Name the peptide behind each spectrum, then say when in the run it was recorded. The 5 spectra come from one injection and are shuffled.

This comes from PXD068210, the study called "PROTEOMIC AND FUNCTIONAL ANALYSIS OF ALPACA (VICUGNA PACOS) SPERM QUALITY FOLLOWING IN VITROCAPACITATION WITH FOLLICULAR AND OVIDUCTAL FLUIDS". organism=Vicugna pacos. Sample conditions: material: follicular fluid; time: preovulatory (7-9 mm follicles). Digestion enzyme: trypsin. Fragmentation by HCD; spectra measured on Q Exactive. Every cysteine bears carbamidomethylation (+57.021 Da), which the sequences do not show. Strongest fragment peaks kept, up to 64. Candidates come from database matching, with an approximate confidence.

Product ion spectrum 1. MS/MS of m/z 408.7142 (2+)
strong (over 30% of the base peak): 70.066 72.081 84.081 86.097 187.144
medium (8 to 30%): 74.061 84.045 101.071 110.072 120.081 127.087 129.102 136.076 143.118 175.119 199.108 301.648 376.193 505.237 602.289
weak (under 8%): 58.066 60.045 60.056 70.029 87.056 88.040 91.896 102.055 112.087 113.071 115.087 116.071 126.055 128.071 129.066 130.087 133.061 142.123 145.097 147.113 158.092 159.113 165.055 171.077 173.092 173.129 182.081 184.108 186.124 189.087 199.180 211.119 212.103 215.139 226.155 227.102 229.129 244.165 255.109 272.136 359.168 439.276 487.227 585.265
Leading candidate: TLPESNR (good, 90%)
Assignments: immonium P = 70.07; a2 = 187.14; immonium L/I = 86.10; y1 = 175.12; y5 2+ = 301.65; y3 = 376.19; y4 = 505.24; a1 = 74.06; y5 = 602.29; immonium E-H2O = 84.05; internal PE-CO = 199.11; b2 = 215.14; immonium R-NH3 = 112.09; internal PE = 227.10; y1-NH3 = 158.09; immonium S = 60.05; immonium E = 102.06; immonium N = 87.06; y2-NH3 = 272.14; y3-NH3 = 359.17; y4-H2O = 487.23; y5-NH3 = 585.27
Recorded at 9.1 min

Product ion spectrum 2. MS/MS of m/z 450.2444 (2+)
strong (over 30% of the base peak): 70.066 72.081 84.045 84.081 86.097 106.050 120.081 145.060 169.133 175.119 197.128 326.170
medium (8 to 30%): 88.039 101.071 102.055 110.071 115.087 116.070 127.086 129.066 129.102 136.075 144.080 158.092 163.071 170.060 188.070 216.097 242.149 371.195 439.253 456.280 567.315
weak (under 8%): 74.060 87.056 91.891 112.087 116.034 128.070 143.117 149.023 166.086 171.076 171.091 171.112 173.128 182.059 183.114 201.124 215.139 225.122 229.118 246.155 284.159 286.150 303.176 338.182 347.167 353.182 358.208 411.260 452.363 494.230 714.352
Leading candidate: PVELQVAGS (firm, 99%)
Assignments: immonium L/I = 86.10; immonium V = 72.08; immonium P = 70.07; y1 = 106.05; y2-H2O = 145.06; immonium E-H2O = 84.05; b3 = 326.17; a2 = 169.13; b2 = 197.13; y2 = 163.07; immonium Q = 101.07; y3-H2O = 216.10; internal AG = 129.07; b4 = 439.25; immonium E = 102.06; b5 = 567.32; y1-H2O = 88.04; internal LQ = 242.15; internal ELQ = 371.20; internal ELQ-H2O = 353.18; internal VA-CO = 143.12; a4 = 411.26; internal VE = 229.12; internal VE-CO = 201.12; internal VA = 171.11
Recorded at 43.5 min

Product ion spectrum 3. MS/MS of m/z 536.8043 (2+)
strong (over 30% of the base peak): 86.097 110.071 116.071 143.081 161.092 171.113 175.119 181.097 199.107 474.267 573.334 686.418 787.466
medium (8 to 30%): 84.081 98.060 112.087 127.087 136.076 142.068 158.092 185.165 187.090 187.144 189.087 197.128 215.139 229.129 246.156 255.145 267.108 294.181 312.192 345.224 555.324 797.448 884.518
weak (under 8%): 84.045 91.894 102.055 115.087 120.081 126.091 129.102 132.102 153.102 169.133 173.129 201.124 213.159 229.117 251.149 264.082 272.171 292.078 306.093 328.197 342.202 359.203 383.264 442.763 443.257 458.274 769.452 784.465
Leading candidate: STPTLVEVAR (firm, 99%)
Assignments: immonium L/I = 86.10; internal VA = 171.11; internal TP-H2O = 181.10; y6 = 686.42; y5 = 573.33; y7 = 787.47; y1 = 175.12; internal TP = 199.11; a2 = 161.09; y4 = 474.27; y8 = 884.52; y3 = 345.22; internal PTL-H2O = 294.18; b2 = 189.09; y5-H2O = 555.32; internal TL-CO = 187.14; y1-NH3 = 158.09; internal PTL = 312.19; internal LV-CO = 185.17; y2 = 246.16; immonium R-NH3 = 112.09; internal TL = 215.14; y2-NH3 = 229.13; internal TL-H2O = 197.13; y8 2+ = 442.76; y3-NH3 = 328.20; internal VE-CO = 201.12; immonium E-H2O = 84.05; internal VE = 229.12; internal LV = 213.16; immonium E = 102.06; internal LVE = 342.20; y7-H2O = 769.45
Recorded at 31.2 min

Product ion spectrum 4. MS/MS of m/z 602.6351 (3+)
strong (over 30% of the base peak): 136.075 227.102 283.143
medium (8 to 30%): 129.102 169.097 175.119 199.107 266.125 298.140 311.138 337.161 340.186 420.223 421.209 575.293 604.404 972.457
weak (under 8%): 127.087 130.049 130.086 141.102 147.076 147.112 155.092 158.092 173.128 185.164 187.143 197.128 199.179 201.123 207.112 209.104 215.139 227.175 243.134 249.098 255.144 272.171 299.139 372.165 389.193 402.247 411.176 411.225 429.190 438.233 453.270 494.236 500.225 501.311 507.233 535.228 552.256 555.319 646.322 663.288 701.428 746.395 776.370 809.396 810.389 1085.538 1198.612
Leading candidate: FYAPELLYYAHQYK (firm, 99%)
Assignments: immonium Y = 136.08; a2 = 283.14; internal PEL = 340.19; y1-H2O = 129.10; b2 = 311.14; internal APE = 298.14; y4 = 575.29; y3-NH3 = 421.21; y7 = 972.46; y3-H2O = 420.22; internal AHQ = 337.16; y6 = 809.40; y3 = 438.23; internal YAHQ = 500.23; internal YAH = 372.17; internal PELL = 453.27; y1-NH3 = 130.09; y1 = 147.11; y8 = 1085.54; internal YYAH = 535.23; internal APEL = 411.23; y9 = 1198.61; y2-NH3 2+ = 147.08; internal HQY = 429.19
Recorded at 56.9 min

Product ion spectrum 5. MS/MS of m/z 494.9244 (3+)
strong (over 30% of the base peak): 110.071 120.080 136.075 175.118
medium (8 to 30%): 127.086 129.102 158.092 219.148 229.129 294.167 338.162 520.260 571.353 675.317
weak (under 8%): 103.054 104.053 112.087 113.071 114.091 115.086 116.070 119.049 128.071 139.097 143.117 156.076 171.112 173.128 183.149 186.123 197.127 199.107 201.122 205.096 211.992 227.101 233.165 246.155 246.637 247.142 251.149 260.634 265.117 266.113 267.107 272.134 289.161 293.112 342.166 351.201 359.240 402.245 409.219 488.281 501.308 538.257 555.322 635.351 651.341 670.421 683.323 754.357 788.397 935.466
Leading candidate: VFLGMFLHEYAR (firm, 99%)
Assignments: immonium F = 120.08; immonium Y = 136.08; y1 = 175.12; immonium H = 110.07; a2 = 219.15; y5 = 675.32; y1-NH3 = 158.09; b2-H2O = 229.13; y5 2+ = 338.16; y2 = 246.16; y4 = 538.26; y3 = 409.22; y6 = 788.40; immonium M = 104.05; b2 = 247.14; internal HE = 267.11; internal LG-CO = 143.12; immonium R-NH3 = 112.09; internal EY = 293.11; y7 = 935.47; internal LH = 251.15; internal EY-CO = 265.12; internal LG = 171.11
Recorded at 60.9 min